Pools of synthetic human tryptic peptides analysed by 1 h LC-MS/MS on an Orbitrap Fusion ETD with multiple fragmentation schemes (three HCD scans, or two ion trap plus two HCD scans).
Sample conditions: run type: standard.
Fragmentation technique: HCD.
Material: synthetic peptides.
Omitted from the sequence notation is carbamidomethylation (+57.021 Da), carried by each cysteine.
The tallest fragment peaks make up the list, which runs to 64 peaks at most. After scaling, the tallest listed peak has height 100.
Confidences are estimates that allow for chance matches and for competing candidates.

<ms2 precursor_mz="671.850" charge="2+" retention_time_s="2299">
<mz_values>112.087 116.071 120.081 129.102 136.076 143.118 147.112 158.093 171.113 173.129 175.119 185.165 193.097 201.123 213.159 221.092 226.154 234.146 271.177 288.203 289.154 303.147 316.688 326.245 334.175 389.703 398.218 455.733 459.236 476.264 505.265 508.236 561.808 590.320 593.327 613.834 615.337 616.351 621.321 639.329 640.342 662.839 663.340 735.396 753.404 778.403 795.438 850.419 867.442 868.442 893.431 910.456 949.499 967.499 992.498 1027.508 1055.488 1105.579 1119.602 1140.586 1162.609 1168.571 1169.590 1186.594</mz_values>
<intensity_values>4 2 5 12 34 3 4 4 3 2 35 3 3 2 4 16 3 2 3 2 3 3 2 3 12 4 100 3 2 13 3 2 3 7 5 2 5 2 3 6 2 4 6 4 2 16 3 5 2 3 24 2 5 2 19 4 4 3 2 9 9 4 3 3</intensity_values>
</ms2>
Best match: YGIVDYRGMLR [high]
Formula: C60H95N17O16S; Matched intensity: 82%; Cleavages seen: 9 of 10; Precursor neutral mass: 1341.685 Da; Residues the ladder does not order: G8-M9
Assignments: {"398.218": "y6(2+)", "175.119": "y1", "136.076": "imm. Y", "893.431": "y7-NH3", "992.498": "y8-NH3", "778.403": "y6-NH3", "221.092": "b2", "476.264": "y4", "334.175": "b3", "1162.609": "y10-NH3", "1140.586": "a10", "590.320": "y10(2+)", "663.340": "prec-NH3(2+)", "850.419": "b7-NH3", "615.337": "y5-NH3", "213.159": "IV internal", "112.087": "imm. R-NH3", "662.839": "prec-H2O(2+)", "389.703": "y6-NH3(2+)", "158.093": "y1-NH3", "1027.508": "a9", "1168.571": "b10", "1055.488": "b9", "193.097": "a2", "455.733": "y7(2+)", "143.118": "GI-CO internal", "185.165": "IV-CO internal", "795.438": "y6", "505.265": "y8(2+)", "171.113": "GI internal", "561.808": "y9(2+)", "271.177": "y2-NH3", "1105.579": "y9-NH3", "288.203": "y2", "910.456": "y7", "316.688": "y5(2+)", "508.236": "YRGM internal", "459.236": "y4-NH3", "867.442": "b7"}